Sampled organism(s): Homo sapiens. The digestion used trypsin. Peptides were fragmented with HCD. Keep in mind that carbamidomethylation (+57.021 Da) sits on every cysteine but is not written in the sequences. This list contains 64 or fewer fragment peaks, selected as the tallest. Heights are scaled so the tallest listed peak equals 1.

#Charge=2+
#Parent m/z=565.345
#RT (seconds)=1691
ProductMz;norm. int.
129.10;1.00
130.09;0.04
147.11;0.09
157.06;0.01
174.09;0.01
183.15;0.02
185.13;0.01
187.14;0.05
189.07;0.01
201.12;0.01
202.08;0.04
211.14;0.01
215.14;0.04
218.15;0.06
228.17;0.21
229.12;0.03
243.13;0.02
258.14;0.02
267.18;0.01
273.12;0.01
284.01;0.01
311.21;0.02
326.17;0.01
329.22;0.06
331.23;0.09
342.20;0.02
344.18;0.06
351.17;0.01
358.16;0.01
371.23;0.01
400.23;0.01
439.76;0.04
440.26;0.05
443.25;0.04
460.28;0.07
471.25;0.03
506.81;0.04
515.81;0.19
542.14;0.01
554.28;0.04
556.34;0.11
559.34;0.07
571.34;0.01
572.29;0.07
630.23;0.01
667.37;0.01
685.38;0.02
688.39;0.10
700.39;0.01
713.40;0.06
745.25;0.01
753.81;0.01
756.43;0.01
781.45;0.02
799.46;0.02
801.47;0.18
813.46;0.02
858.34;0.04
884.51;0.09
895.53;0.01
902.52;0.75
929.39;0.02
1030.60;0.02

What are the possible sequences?
1) VKTLEVEIAK [secure]

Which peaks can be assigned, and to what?
129.10 → y1-H2O
130.09 → y1-NH3
147.11 → y1
185.13 → internal-IA
187.14 → internal-TL-CO
201.12 → y2-NH3
211.14 → b2-NH3
215.14 → internal-TL
218.15 → y2
228.17 → b2
229.12 → internal-EV
243.13 → internal-LE
311.21 → b3-H2O
326.17 → internal-TLE-H2O
329.22 → b3
331.23 → y3
342.20 → internal-LEV
344.18 → internal-TLE
358.16 → internal-EVE
400.23 → b7^2
443.25 → y4-NH3
460.28 → y4
471.25 → internal-LEVE
506.81 → y9-H2O^2
515.81 → y9^2
556.34 → prec-H2O^2
559.34 → y5
571.34 → b5
688.39 → y6
781.45 → b7-H2O
799.46 → b7
801.47 → y7
884.51 → y8-H2O
902.52 → y8

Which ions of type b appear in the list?
b2, b3, b5 and b7.

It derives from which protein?
Plasmalemma vesicle-associated protein (PLVAP, Q9BX97), residues 165 to 174.